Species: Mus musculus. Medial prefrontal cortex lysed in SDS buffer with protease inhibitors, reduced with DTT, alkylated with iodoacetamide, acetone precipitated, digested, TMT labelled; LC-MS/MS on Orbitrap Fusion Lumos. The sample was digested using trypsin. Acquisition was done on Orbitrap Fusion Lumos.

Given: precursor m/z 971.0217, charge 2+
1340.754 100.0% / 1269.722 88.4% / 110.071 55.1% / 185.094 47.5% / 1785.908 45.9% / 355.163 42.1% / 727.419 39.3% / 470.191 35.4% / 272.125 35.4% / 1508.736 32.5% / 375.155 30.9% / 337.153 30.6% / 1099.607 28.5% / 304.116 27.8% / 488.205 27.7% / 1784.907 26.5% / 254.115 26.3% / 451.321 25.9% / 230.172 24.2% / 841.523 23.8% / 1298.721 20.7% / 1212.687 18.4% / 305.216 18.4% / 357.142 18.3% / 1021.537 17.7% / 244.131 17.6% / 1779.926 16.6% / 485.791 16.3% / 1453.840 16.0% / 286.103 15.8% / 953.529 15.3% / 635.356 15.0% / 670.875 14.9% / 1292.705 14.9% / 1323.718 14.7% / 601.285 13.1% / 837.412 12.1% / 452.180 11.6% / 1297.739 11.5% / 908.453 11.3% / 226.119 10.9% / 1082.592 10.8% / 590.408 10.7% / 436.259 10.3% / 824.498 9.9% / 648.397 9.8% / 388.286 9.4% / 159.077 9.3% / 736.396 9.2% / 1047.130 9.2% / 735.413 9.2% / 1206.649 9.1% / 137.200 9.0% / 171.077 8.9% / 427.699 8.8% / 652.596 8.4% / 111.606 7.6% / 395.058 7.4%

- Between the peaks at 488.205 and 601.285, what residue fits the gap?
  A gap of 113.080 fits leucine or isoleucine (L/I), residue mass 113.084.

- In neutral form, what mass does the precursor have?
  In daltons, 1940.029, from (m/z − 1.00728) × 2.

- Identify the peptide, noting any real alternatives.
  (ac)-AASTDIAGLEESFRK(tmtpro)
Assignment confidence: near certain

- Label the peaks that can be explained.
  y1 451.321
y4 841.523
y6 1099.607
y7 1212.687
y8 1269.722
y8(2+) 635.356
y9 1340.754
y9(2+) 670.875
y10 1453.840
y10(2+) 727.419
b2 185.094
b3 272.125
b5 488.205
b6 601.285
y4-17 824.498
y5-17 953.529
y6-17 1082.592
y9-17 1323.718
b3-18 254.115
b4-18 355.163
b5-18 470.191
a3 244.131
AS internal 159.077
STD-18 internal 286.103
STD internal 304.116
ASTD internal 375.155
whole tag 305.216

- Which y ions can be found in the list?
  y1, y4, y6, y7, y8, y9 and y10.

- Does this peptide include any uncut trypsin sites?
  Missed sites: 1, after R14.